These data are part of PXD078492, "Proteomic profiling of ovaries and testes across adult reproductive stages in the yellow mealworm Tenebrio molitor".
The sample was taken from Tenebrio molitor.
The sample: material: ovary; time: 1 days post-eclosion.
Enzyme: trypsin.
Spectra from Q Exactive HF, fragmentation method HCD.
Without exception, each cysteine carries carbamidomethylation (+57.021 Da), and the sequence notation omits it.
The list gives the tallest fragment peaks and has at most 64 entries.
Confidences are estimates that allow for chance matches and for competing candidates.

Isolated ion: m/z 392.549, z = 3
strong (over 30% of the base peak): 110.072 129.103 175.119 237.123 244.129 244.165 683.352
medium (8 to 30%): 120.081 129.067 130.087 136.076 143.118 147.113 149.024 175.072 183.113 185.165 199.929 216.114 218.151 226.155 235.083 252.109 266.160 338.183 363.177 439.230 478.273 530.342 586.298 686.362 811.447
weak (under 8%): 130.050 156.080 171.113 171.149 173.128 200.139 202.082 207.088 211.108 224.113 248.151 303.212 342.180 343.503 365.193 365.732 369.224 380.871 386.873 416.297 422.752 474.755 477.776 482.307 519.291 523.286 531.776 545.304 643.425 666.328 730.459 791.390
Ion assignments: 175.119: y1, 338.183: y2, 439.230: y3, 586.298: y4, 683.352: y5, 342.180: y5²⁺, 811.447: y6, 474.755: y7²⁺, 531.776: y8²⁺, 365.193: b3, 666.328: y5-NH3, 211.108: b2-NH3, 200.139: a2, 386.873: prec-NH3³⁺, 110.072: imm H, 120.081: imm F, 136.076: imm Y
Putative peptide: LNHKPFTYR [99%]
Modified residues: none; Molecular formula: C55H82N16O13; Monoisotopic mass: 1174.6247 Da; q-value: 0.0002; Source protein: Uncharacterized protein (GEV33_011200, A0A8J6HC23); Protein positions: 1228-1236; Organism: Tenebrio molitor; Observed mass: 1174.625 Da